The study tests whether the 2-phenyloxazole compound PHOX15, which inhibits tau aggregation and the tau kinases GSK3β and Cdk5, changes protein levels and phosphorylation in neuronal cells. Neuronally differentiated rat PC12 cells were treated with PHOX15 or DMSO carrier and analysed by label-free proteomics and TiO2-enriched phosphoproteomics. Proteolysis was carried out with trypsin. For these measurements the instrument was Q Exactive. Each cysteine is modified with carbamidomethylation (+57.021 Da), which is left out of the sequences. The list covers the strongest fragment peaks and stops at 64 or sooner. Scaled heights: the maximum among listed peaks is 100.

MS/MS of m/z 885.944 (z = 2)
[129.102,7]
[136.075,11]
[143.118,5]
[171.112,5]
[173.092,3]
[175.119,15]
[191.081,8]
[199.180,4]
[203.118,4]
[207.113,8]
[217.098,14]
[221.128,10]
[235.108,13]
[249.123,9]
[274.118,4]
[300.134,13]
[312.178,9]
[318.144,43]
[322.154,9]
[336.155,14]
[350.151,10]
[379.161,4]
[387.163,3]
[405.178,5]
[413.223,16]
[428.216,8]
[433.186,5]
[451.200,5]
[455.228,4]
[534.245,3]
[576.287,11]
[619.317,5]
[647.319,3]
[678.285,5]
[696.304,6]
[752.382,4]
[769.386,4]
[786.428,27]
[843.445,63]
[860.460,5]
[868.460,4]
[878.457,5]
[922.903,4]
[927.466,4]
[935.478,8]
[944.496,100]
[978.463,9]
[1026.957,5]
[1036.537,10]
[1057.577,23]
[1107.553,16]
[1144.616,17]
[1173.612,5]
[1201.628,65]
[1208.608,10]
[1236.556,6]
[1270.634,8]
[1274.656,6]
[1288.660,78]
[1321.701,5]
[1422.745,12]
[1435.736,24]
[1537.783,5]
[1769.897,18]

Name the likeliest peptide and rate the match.
FSTFSGSITGPLYTHR - 99%

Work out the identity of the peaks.
imm Y	136.08
y1	175.12
a2	207.11
b2-H2O	217.10
internal-TF-CO	221.13
b2	235.11
internal-TF	249.12
y2	312.18
b3-H2O	318.14
b3	336.16
internal-FSGS	379.16
y3	413.22
y4	576.29
b7-H2O	696.30
y6	786.43
y7	843.45
y8-NH3	927.47
y8	944.50
y9	1057.58
y10	1144.62
y11	1201.63
y12-H2O	1270.63
y12	1288.66
y13	1435.74

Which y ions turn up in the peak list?
y1, y2, y3, y4, y6, y7, y8, y9, y10, y11, y12 and y13.

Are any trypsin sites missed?
There are none.